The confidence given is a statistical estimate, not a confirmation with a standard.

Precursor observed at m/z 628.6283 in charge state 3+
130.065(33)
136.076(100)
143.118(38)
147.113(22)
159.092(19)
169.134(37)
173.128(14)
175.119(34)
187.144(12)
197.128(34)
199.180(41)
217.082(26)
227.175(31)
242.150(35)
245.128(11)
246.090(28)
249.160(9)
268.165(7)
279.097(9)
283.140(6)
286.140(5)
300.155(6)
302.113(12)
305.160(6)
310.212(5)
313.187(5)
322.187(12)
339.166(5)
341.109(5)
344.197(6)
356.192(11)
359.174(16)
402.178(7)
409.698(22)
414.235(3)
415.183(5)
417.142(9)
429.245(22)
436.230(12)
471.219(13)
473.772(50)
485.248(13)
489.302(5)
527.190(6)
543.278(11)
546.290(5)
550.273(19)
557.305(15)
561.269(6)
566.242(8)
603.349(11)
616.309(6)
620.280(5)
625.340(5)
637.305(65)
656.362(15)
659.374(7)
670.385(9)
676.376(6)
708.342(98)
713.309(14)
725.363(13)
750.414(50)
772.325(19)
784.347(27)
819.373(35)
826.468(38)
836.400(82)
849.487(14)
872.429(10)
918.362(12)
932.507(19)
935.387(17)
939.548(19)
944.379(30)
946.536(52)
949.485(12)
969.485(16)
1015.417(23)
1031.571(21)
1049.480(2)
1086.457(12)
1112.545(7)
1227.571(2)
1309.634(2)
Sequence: LNQDWDYLQASNNFR (prob. 50%); INQDWDYLQASNNFR (prob. 50%)
The I/L forms fit the peaks equally well.
Fragment matches for the leading candidate: 136.076 [immonium Y] | 708.342 [y6] | 836.400 [y7] | 637.305 [y5] | 819.373 [y7-NH3] | 175.119 [y1] | 409.698 [y7-H2O++] | 550.273 [y4] | 159.092 [immonium W] | 772.325 [b6] | 935.387 [b7] | 471.219 [b4] | 918.362 [b7-NH3] | 949.485 [y8] | 436.230 [y3] | 322.187 [y2] | 356.192 [b3] | 417.142 [internal DWD] | 1112.545 [y9] | 305.160 [y2-NH3] | 620.280 [y5-NH3] | 313.187 [internal LQA] | 339.166 [b3-NH3] | 1227.571 [y10]

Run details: Digest: trypsin. Recorded on Q Exactive HF.